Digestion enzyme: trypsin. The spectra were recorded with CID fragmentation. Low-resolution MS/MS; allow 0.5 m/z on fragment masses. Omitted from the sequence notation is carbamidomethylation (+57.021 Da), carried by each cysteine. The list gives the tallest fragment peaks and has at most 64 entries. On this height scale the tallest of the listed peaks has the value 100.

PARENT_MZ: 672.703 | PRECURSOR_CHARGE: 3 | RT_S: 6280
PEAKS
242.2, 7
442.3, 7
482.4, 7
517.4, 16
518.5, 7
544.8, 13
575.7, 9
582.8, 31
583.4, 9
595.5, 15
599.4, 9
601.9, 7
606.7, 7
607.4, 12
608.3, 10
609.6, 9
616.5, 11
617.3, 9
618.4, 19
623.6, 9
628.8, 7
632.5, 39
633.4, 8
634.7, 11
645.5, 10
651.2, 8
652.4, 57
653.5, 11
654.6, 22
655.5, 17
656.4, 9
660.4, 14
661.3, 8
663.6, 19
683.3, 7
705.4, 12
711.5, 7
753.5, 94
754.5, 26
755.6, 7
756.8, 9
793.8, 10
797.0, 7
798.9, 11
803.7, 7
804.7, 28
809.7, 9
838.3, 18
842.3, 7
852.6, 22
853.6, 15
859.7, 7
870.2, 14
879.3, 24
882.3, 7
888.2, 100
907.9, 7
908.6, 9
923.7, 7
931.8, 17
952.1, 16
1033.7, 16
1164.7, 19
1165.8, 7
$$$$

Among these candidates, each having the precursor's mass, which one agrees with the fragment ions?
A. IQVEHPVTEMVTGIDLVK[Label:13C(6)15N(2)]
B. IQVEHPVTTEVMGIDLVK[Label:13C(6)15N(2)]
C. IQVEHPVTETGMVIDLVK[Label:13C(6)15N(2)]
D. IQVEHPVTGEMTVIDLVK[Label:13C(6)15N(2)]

A: IQVEHPVTEMVTGIDLVK[Label:13C(6)15N(2)]. Totals of matched b and y ions: 22 for A, 16 for B, 15 for C and 13 for D.

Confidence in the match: 99%
What each peak is: [(888.2, "y16++"), (753.5, "y7"), (652.4, "y6"), (632.5, "b11++"), (582.8, "b10++"), (754.5, "y7 M+1"), (879.3, "y16-H2O++"), (852.6, "y8"), (1164.7, "b10"), (931.8, "b17++"), (517.4, "b9++"), (952.1, "y17++"), (1033.7, "b9"), (853.6, "y8 M+1"), (595.5, "y5"), (607.4, "b5 or y11++"), (705.4, "y13++"), (653.5, "y6 M+1"), (623.6, "b11-H2O++"), (1165.8, "b10 M+1"), (803.7, "b7"), (711.5, "b13++"), (242.2, "b2"), (482.4, "y4")]